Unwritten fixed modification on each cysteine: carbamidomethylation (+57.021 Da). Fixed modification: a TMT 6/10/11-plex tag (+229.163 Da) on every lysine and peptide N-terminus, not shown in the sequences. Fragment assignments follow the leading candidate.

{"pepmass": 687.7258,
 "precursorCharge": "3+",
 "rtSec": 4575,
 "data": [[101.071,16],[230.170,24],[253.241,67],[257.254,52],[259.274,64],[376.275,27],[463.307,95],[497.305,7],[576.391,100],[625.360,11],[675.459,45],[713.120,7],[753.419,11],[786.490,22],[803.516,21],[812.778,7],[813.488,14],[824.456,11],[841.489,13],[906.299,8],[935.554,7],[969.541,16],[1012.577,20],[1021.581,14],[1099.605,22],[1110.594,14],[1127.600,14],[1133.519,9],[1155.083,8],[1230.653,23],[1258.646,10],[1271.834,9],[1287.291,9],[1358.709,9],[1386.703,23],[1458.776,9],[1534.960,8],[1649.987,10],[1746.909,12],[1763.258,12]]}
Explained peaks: 376.275 is y1, 463.307 is y2, 576.391 is y3, 675.459 is y4, 803.516 is y5, 1021.581 is y7, 841.489 is b5, 969.541 is b6, 1127.600 is b8, 1258.646 is b9, 1386.703 is b10, 786.490 is y5-NH3, 497.305 is b2-NH3, 625.360 is b3-NH3, 753.419 is b4-NH3, 824.456 is b5-NH3, 1110.594 is b8-NH3, 813.488 is a5, 1230.653 is a9, 1358.709 is a10, 101.071 is immonium Q, 230.170 is cleaved tag
Matches:
  RQQQAQASMQVLSK	confident, 99%
Chemical formula: C81[13C]8H155N25[15N]2O26S | Calculated mass: 2060.1566 Da | Error: -0.5 ppm | Bond coverage: 9 of 13 | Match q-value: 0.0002 | Protein: Eukaryotic translation initiation factor 3 subunit D (MGAL_10B036759, A0A8B6EC57) | Protein positions: 113-126

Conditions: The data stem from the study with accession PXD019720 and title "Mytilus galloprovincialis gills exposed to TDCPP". The specimen is from Mytilus galloprovincialis. Experimental condition: run type: fraction series; material: gills; mixed conditions: control, solvent control (acetone) and TDCPP 10 µg/L at 7 and 28 days; extract: high pH reversed-phase peptide fraction; fraction: fraction 7. Protein digestion was performed with trypsin. Which instrument? LTQ Orbitrap Elite.